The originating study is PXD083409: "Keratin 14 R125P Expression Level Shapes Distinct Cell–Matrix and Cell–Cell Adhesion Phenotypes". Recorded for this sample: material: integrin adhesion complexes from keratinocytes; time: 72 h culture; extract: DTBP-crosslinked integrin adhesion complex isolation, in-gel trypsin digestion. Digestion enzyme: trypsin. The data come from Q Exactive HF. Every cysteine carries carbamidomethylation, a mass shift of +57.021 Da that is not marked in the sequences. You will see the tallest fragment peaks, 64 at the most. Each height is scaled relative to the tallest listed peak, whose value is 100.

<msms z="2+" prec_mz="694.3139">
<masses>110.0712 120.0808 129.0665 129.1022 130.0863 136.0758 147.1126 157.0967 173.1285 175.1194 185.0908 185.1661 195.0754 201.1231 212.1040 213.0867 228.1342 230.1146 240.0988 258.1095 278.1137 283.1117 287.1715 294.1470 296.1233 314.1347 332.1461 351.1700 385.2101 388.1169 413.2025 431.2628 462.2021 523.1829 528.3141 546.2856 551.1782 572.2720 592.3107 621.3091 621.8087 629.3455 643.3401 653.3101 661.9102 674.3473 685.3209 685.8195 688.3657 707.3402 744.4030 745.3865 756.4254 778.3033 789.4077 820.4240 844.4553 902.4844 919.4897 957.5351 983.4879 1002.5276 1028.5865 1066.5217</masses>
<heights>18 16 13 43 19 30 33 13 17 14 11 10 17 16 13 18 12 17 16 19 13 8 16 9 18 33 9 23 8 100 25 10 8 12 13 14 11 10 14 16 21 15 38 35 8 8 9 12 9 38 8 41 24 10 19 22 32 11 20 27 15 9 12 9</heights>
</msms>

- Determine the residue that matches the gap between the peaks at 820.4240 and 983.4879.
  Gap of 163.0639 observed, consistent with residue mass 163.0633 for tyrosine (Y).

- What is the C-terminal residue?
  Lysine (K).

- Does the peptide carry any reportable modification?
  Yes, it has oxidation on M3 and oxidation on M10.

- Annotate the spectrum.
  b3-NH3+ at 388.12; y1-H2O+ at 129.10; y6-CH4SO+ at 643.34; y6+ at 707.34; y1+ at 147.11; immonium Y at 136.08; y7-CH4SO+ at 756.43; y3+ at 351.17; y7+ at 820.42; y8-CH4SO+ at 919.49; y1-NH3+ at 130.09; b2+ at 258.11; a2+ at 230.11; y3-CH4SO+ at 287.17; b2-H2O+ at 240.10; y8+ at 983.49; y5+ at 592.31; y5-CH4SO+ at 528.31; b4-NH3+ at 551.18; b6-H2O+ at 778.30; y9-CH4SO+ at 1066.52; y2+ at 294.15; y4-NH3+ at 462.20

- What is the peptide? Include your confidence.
  QEM[Oxidation]YIDLQGM[Oxidation]K
Confidence: 99%

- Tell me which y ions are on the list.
  y1, y2, y3, y5, y6, y7 and y8.